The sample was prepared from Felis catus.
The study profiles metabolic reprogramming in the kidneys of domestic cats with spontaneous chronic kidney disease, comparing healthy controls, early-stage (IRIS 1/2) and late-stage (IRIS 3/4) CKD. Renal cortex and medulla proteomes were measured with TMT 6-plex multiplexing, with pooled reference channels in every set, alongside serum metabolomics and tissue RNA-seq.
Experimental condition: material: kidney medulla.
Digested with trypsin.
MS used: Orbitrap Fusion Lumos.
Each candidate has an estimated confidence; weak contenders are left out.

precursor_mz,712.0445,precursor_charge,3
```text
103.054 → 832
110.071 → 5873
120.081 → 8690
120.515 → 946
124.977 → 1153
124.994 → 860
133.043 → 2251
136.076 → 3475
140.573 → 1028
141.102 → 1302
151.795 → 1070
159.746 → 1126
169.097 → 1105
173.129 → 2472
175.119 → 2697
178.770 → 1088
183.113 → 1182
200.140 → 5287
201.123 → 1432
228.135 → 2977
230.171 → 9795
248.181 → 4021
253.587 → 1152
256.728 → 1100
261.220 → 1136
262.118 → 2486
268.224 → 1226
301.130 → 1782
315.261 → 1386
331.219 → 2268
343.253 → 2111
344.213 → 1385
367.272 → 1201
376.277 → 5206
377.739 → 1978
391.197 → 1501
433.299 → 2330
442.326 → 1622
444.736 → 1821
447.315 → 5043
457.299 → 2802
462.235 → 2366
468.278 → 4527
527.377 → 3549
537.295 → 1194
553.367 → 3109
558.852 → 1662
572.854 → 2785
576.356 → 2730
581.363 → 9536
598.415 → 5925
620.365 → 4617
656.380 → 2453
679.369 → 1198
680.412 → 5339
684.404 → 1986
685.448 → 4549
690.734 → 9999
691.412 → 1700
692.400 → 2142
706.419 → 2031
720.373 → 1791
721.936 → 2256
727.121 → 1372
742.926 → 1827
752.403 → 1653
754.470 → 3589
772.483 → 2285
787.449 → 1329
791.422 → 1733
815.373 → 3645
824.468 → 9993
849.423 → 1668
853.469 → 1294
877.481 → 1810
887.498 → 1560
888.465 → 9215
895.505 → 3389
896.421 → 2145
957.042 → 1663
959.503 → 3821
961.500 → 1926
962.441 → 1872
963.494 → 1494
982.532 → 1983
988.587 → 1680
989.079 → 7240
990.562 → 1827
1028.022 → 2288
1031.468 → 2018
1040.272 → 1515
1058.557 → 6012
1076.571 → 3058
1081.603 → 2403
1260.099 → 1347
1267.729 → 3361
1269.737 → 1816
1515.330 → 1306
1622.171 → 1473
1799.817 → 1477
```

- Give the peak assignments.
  {"imm(C(cam))": 133.04, "y1": 175.12, "tag ion": 230.17, "y8++": 444.74, "b3": 527.38, "b4": 598.42, "y6-CH4SO": 656.38, "b5": 685.45, "y6": 720.37, "b6-H2O": 754.47, "b6": 772.48, "y8-CH4SO": 824.47, "y8": 888.47, "y9-CH4SO": 895.51, "y9": 959.50, "b9": 1076.57, "y11-CH4SO": 1081.60}

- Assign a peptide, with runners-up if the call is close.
  [+229.1629]-ALLASSC[+57.0215]GSVAPASIM[+15.9949]TPR - 0.98